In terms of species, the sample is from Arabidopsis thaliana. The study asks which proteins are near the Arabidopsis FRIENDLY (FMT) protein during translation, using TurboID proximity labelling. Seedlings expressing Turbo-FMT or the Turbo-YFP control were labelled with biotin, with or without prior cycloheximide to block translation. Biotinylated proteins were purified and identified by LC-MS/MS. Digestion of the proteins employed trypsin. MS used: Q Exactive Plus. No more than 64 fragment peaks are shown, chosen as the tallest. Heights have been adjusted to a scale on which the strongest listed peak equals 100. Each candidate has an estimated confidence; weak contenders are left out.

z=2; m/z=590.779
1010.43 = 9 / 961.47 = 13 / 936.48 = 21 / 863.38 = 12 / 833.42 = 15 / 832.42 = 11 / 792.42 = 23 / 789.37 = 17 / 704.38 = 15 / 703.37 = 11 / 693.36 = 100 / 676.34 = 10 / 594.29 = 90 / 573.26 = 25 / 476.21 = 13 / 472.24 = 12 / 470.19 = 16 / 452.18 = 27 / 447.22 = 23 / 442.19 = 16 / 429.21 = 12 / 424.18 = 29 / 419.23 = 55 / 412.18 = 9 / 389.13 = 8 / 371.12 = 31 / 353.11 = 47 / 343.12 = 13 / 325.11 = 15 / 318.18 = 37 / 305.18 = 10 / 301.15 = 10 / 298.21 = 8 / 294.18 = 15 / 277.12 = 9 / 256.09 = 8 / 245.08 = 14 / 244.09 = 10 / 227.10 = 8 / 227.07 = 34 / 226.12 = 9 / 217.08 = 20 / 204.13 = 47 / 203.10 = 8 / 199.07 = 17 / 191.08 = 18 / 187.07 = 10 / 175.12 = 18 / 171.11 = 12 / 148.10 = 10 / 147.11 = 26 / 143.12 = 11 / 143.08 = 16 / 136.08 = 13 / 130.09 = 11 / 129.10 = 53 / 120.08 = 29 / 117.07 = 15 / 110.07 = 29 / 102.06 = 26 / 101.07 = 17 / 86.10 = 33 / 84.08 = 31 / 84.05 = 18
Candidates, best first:
1. EDGSVVFENGK, almost certain, 99%
Modified residues: none
Formula: C50H77N13O20
Monoisotopic mass: 1179.5408 Da
Matched intensity: 53%
Cleavages seen: 8 of 10
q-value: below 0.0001
Ions assigned: [(147.11, "y1 +K"), (204.13, "y2 +G"), (318.18, "y3 +N"), (447.22, "y4 +E"), (594.29, "y5 +F"), (693.36, "y6 +V"), (792.42, "y7 +V"), (936.48, "y9 +GS"), (245.08, "b2 +ED"), (389.13, "b4 +GS"), (863.38, "b8"), (129.10, "y1-H2O"), (130.09, "y1-NH3"), (301.15, "y3-NH3"), (429.21, "y4-H2O"), (676.34, "y6-NH3"), (227.07, "b2-H2O"), (371.12, "b4-H2O"), (470.19, "b5-H2O"), (102.06, "a1"), (217.08, "a2"), (244.09, "internal EN"), (277.12, "internal FE"), (84.05, "imm E-H2O"), (84.08, "imm K-NH3"), (120.08, "imm F")]